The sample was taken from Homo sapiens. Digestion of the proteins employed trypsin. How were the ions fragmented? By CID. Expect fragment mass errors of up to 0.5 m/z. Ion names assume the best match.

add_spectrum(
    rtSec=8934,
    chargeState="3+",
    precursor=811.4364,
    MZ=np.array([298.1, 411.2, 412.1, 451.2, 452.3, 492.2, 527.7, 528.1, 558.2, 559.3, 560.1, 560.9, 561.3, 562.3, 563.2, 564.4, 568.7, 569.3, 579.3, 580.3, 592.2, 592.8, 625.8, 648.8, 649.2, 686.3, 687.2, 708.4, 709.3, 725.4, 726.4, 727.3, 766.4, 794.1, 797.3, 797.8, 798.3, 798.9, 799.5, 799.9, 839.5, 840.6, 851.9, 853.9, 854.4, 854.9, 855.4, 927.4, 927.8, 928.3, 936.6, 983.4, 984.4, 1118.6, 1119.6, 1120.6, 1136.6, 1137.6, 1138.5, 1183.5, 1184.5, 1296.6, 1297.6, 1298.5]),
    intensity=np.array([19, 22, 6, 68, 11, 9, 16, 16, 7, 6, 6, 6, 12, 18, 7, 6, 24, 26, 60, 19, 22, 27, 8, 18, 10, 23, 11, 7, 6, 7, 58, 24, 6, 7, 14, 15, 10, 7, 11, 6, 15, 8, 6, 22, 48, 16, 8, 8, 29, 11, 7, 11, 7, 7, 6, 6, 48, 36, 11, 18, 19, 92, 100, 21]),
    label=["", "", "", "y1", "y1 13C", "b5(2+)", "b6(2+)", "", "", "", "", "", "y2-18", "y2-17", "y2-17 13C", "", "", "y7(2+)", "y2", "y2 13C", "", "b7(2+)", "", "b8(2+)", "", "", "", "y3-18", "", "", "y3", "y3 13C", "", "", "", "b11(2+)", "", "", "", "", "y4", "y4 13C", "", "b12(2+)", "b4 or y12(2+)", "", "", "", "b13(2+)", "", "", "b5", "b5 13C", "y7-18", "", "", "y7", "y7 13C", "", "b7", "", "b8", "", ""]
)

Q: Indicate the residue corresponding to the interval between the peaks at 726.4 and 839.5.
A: The interval measures 113.1 and matches leucine or isoleucine (L/I), residue mass 113.1.

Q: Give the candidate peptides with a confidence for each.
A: [TMTpro]-SFWEEAELPAELFQK[TMTpro]
Conf.: very high

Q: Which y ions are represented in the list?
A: y1, y2, y3, y4 and y7.

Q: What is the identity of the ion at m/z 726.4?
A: For m/z 726.4, the assignment is y3: the last 3 residues (FQK), charge 1+.

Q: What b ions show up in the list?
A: b5, b6, b7, b8, b11, b12 and b13.

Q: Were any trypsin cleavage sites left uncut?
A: No.